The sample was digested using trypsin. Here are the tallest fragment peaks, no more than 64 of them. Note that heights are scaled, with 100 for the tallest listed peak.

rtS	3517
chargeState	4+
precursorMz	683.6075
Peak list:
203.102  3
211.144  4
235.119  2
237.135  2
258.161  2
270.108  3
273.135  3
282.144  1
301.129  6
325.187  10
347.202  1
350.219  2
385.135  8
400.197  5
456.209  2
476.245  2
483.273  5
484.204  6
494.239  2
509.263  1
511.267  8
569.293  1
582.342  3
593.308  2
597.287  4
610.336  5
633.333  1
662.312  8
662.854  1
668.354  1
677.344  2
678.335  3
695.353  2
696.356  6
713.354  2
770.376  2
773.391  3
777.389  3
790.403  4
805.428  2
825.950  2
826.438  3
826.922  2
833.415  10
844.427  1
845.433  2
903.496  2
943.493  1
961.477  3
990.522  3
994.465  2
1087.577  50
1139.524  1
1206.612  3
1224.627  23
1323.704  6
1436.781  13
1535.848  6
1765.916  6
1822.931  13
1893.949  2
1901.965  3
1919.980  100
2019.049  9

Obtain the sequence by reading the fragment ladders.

The precursor, m/z 683.6075 with charge state 4+, has neutral mass 2730.401 Da.

y ladder, starting at 19.018 for water plus a proton, read from the C-terminus:
y? 347.202: +328.184 = a gap that this step does not resolve
y? 476.245: +129.043 = E
y? 662.312: +186.067 = possibly W, or A + D, or E + G
y? 790.403: +128.091 = K
y? 903.496: +113.093 = L/I
y? 990.522: +87.026 = S
y? 1087.577: +97.055 = P
y? 1224.627: +137.050 = H
y? 1323.704: +99.077 = V
y? 1436.781: +113.077 = L/I
y? 1535.848: +99.067 = V
y? 1765.916: +230.068 = a mass that would fit D + D
y? 1822.931: +57.015 = G
y? 1919.980: +97.049 = P
y? 2019.049: +99.069 = V
The last y ion falls 712.36 short of MH+, which corresponds to a gap that this step does not resolve

b series read N-terminus first; origin at a proton (1.007):
b2 203.102: +202.095 = possibly A + M, or T + T
b? 713.354: +510.252 = a gap that this step does not resolve

That gives [202.095 Da][510.252 Da]VPG[230.068 Da]VLVHPSLK[186.067 Da]E[328.184 Da]; these steps do not settle the rest. Mass does not tell L from I, so L stands for either.

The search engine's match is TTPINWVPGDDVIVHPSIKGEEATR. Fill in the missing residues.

202.095: TT, 202.095 by calculation
510.252: PINW, 510.259 by calculation
230.068: DD, 230.054 by calculation
186.067: GE, 186.064 by calculation
328.184: ATR, 328.186 by calculation
Whole peptide: calculated 2730.398 Da, measured 2730.401.

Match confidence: 99%
Explained peaks: b2 203.102; int PI 211.144; int HP 235.119; int VH 237.135; y2-H2O 258.161; int PGD 270.108; int NW-CO 273.135; b3-H2O 282.144; int NW 301.129; int PIN 325.187; y3 347.202; int IVH 350.219; int PGDD 385.135; int NWV 400.197; y4 476.245; int PGDDV 484.204; b5-H2O 509.263; int PINW 511.267; int PGDDVI 597.287; int PINWV 610.336; y6 662.312; b6-H2O 695.353; b6 713.354; y7-NH3 773.391; y7 790.403; y15^2 825.950; y8 903.496; y9 990.522; y10 1087.577; y11-H2O 1206.612; y11 1224.627; y12 1323.704; y13 1436.781; y14 1535.848; y16 1765.916; y17 1822.931; y18-H2O 1901.965; y18 1919.980; y19 2019.049